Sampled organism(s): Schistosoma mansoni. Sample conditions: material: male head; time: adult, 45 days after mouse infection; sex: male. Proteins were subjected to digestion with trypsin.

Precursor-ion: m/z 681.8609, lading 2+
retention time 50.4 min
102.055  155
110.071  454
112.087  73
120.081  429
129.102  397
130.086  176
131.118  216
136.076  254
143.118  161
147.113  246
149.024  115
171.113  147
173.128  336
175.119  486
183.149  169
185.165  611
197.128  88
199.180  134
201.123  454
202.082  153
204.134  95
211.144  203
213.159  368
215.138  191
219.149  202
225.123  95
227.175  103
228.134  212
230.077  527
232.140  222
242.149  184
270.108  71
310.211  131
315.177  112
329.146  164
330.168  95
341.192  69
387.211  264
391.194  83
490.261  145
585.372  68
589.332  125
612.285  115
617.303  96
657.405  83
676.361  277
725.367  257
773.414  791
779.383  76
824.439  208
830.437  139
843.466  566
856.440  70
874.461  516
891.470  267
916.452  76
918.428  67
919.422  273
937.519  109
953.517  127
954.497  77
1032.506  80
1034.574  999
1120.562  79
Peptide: NDVPLVIQHN(+0.98)GR
Confidence in the match: 0.85
Alternative assignments: NDVPLVIQ(+0.98)HNGR (confidence 0.10)
Error: +1.5 ppm | Bonds covered: 8 of 11 | Measured neutral mass: 1361.707 Da
Matched peaks (first sequence):
110.071,immonium H
112.087,immonium R-NH3
175.119,y1+
202.082,a2+
230.077,b2+
232.140,y2+
310.211,int. VPL
329.146,b3+
612.285,y5+
725.367,y6+
824.439,y7+
937.519,y8+
1034.574,y9+